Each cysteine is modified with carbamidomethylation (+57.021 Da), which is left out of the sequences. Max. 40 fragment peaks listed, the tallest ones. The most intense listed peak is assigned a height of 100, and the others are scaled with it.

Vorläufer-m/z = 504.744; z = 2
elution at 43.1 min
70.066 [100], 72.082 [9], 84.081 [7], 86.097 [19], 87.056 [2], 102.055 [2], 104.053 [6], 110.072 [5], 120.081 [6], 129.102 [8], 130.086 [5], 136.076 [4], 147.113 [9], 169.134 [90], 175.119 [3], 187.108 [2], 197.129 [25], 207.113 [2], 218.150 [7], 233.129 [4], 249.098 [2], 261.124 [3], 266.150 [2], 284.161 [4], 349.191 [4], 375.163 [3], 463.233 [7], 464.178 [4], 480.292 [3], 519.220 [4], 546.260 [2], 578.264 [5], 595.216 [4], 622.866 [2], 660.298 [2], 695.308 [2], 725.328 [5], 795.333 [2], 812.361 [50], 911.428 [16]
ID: PVSFDNMAK
Conf.: confident
Runners-up: none
Modified residues: none; Calculated monoisotopic mass: 1007.4746 Da; Explained intensity: 86%; Order not fixed by the main ion series: none
Explained peaks:
70.066 imm. P
169.134 a_2+
812.361 y_7+
197.129 b_2+
911.428 y_8+
147.113 y_1+
72.082 imm. V
129.102 y_1-H2O+
463.233 y_4+
84.081 imm. K-NH3
218.150 y_2+
120.081 imm. F
104.053 imm. M
725.328 y_6+
130.086 y_1-NH3+
578.264 y_5+
284.161 b_3+
349.191 y_3+
464.178 SFDN internal
266.150 b_3-H2O+
660.298 b_6+
795.333 y_7-NH3+
87.056 imm. N
187.108 VS internal
546.260 b_5+

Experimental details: In terms of species, the sample is from Methylocystis hydrogenophila. The sample: strain: SC2; material: cells. The sample was digested using trypsin. Mass spectrometer used: Q Exactive.